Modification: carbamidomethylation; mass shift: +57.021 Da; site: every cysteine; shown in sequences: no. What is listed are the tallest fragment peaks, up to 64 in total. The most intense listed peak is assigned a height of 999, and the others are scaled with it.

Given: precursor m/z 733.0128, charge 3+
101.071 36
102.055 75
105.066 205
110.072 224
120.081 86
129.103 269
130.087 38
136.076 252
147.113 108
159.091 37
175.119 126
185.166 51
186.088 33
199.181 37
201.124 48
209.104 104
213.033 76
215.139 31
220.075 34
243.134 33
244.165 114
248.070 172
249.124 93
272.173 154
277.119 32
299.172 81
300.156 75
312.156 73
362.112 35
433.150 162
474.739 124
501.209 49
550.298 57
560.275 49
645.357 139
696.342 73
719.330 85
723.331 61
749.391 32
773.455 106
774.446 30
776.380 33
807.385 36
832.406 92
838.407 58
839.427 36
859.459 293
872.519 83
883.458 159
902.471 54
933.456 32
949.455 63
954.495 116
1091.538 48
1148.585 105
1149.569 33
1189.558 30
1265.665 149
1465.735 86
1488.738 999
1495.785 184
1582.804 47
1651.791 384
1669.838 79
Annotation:
102.06 → imm E
110.07 → imm H
136.08 → imm Y
159.09 → imm W
175.12 → y1
186.09 → internal NA
209.10 → internal HA
220.08 → a2
248.07 → b2
272.17 → y2
299.17 → internal NAI
362.11 → b3
433.15 → b4
696.34 → y13(2+)
883.46 → y8
954.50 → y9
1091.54 → y10
1148.59 → y11
1488.74 → y14
1651.79 → y15
Peptide candidates:
- SCNAIYPGWGHASENPALPR | 99%
PTMs: only the fixed ones
Molecular formula: C96H141N29O29S
Monoisotopic mass: 2196.0171 Da
Matched intensity: 49%
Protein match: Acetyl-CoA carboxylase, putative (Tb08.10K10.720, Q57YR7)
Position in protein: 113-132
Species: Trypanosoma brucei
Observed mass: 2196.017 Da
Specificity: one end was not made by the enzyme
Residues whose order the peaks leave open: S1-C2, G8-W9, S13-L18

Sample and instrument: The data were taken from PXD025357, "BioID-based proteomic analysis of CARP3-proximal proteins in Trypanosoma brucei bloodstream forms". Organism of origin: Trypanosoma brucei. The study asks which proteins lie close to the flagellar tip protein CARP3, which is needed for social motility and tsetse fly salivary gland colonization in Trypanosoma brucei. Recorded for this sample: material: cells; time: bloodstream form. Digest: trypsin. Instrument = Q Exactive. The software merged each recognised isotope cluster into one peak at charge 1.